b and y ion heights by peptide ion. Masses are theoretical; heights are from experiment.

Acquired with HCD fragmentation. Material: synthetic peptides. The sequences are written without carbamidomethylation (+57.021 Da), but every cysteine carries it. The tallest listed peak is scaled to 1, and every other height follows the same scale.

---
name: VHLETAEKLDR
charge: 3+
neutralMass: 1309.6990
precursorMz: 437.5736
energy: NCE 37
moz: [175.119, 202.119, 237.135, 240.134, 266.166, 290.146, 290.658, 326.177, 330.687, 350.219, 366.206, 403.230, 416.730, 479.261, 481.251, 531.325, 537.793, 580.309, 606.323, 651.346, 660.367, 731.405, 780.389, 832.452, 961.495, 1074.579]
abundance: [0.95, 0.01, 0.78, 0.22, 0.09, 0.34, 0.01, 0.06, 0.03, 0.20, 0.10, 1.00, 0.16, 0.07, 0.15, 0.54, 0.05, 0.03, 0.02, 0.02, 0.26, 0.18, 0.01, 0.26, 0.14, 0.04]
assignment: ["y1", "y3++", "b2", "b4++", "y4++", "y2", "b5++", "b6++", "y5++", "b3", "y6++", "y3", "y7++", "b4", "y8++", "y4", "y9++", "b5", "y10++", "b6", "y5", "y6", "b7", "y7", "y8", "y9"]

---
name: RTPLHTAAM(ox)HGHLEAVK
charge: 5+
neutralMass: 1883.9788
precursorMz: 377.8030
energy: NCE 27
moz: [147.113, 159.113, 178.108, 246.181, 258.156, 280.176, 297.500, 303.180, 317.218, 346.511, 348.706, 353.703, 370.190, 377.216, 378.194, 389.222, 393.869, 397.201, 424.741, 427.552, 442.888, 445.746, 446.261, 468.293, 473.238, 480.582, 498.258, 523.597, 547.276, 554.782, 559.345, 566.788, 590.301, 595.298, 605.352, 640.824, 663.828, 696.404, 753.425, 848.474, 890.484]
abundance: [0.59, 0.02, 0.08, 0.22, 0.55, 0.15, 0.10, 0.36, 0.39, 0.02, 0.07, 0.37, 0.04, 0.27, 0.17, 0.30, 0.03, 0.05, 0.43, 0.40, 0.35, 0.35, 0.58, 1.00, 0.08, 0.06, 0.06, 0.19, 0.10, 0.23, 0.16, 0.04, 0.11, 0.18, 0.08, 0.05, 0.07, 0.08, 0.13, 0.02, 0.03]
assignment: ["y1", "y3++", "b3++", "y2", "b2", "y5++", "y8+++", "b5++", "y3", "y9+++", "y6++", "b6++", "y10+++", "y7++", "b10+++", "b7++", "y11+++", "b11+++", "b8++", "y12+++", "b12+++", "y8++", "y4", "b4", "y13+++", "b13+++", "b9++", "b14+++", "b15+++", "y10++", "y5", "b10++", "y11++", "b11++", "b5", "y12++", "b12++", "y6", "y7", "b8", "y8"]

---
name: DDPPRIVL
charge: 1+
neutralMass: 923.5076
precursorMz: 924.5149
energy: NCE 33
moz: [328.114, 500.355, 581.268, 597.408, 694.461, 793.420, 809.488]
abundance: [0.01, 0.03, 0.01, 0.01, 1.00, 0.01, 0.02]
assignment: ["b3", "y4", "b5", "y5", "y6", "b7", "y7"]

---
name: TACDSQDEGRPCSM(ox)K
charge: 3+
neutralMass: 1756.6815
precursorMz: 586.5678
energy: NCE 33
moz: [147.113, 173.092, 490.718, 548.232, 612.261, 638.264, 655.777, 713.290, 793.306, 828.824, 851.386, 980.429, 1095.456]
abundance: [0.09, 0.40, 0.06, 0.14, 0.11, 0.10, 0.46, 0.66, 1.00, 0.12, 0.12, 0.10, 0.09]
assignment: ["y1", "b2", "y8++", "y9++", "y10++", "y5", "y11++", "y12++", "y13++", "y14++", "y7", "y8", "y9"]

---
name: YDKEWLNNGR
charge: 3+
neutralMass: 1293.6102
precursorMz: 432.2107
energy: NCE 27
moz: [175.119, 230.617, 232.140, 279.098, 287.159, 346.183, 361.661, 407.193, 418.203, 460.226, 508.767, 536.235, 566.281, 573.310, 722.314, 759.390, 835.398, 888.432]
abundance: [0.09, 0.01, 0.14, 0.06, 0.03, 0.30, 0.07, 0.02, 0.04, 1.00, 0.19, 0.08, 0.47, 0.19, 0.23, 0.17, 0.03, 0.12]
assignment: ["y1", "y4++", "y2", "b2", "y5++", "y3", "b5++", "b3", "b6++", "y4", "y8++", "b4", "y9++", "y5", "b5", "y6", "b6", "y7"]

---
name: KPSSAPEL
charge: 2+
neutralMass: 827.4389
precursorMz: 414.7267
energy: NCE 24
moz: [132.102, 226.155, 236.132, 261.145, 284.658, 313.187, 349.179, 358.197, 400.219, 429.234, 471.256, 568.309, 697.352, 700.351]
abundance: [0.46, 0.02, 0.01, 0.03, 0.12, 0.01, 0.08, 0.13, 0.01, 0.01, 0.55, 0.07, 1.00, 0.01]
assignment: ["y1", "b2", "b5++", "y2", "b6++", "b3", "b7++", "y3", "b4", "y4", "b5", "b6", "b7", "y7"]

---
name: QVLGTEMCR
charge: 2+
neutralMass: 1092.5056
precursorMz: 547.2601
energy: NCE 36
moz: [175.119, 228.134, 335.150, 341.218, 466.190, 595.233, 696.280, 753.302, 866.386, 965.454]
abundance: [0.18, 0.15, 0.07, 0.02, 0.27, 0.21, 0.19, 0.89, 1.00, 0.07]
assignment: ["y1", "b2", "y2", "b3", "y3", "y4", "y5", "y6", "y7", "y8"]

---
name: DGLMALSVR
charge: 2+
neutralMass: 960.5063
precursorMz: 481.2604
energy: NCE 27
moz: [173.056, 175.119, 273.174, 274.187, 286.140, 338.694, 361.219, 395.236, 417.180, 474.303, 488.217, 545.341, 601.301, 676.381, 688.333, 789.465, 846.487]
abundance: [0.06, 0.04, 0.01, 0.05, 0.46, 0.05, 0.18, 0.01, 0.05, 0.36, 0.04, 0.86, 0.01, 1.00, 0.01, 0.03, 0.01]
assignment: ["b2", "y1", "y5++", "y2", "b3", "y6++", "y3", "y7++", "b4", "y4", "b5", "y5", "b6", "y6", "b7", "y7", "y8"]

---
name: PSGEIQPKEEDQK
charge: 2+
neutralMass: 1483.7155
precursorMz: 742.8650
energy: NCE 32
moz: [147.113, 185.092, 242.114, 275.171, 371.156, 390.198, 484.240, 519.241, 557.791, 605.783, 612.299, 622.312, 648.284, 650.823, 669.812, 694.339, 776.378, 837.446, 873.431, 966.489, 1001.490, 1095.532, 1114.574, 1210.559, 1243.616, 1300.638, 1338.617, 1387.670]
abundance: [0.10, 0.16, 0.08, 0.24, 0.63, 0.08, 0.25, 0.09, 0.04, 0.03, 0.35, 0.02, 0.13, 0.11, 0.02, 0.23, 0.06, 0.02, 1.00, 0.07, 0.11, 0.04, 0.15, 0.24, 0.03, 0.10, 0.05, 0.12]
assignment: ["y1", "b2", "b3", "y2", "b4", "y3", "b5", "y4", "y9++", "b11++", "b6", "y10++", "y5", "y11++", "b12++", "y12++", "y6", "b8", "y7", "b9", "y8", "b10", "y9", "b11", "y10", "y11", "b12", "y12"]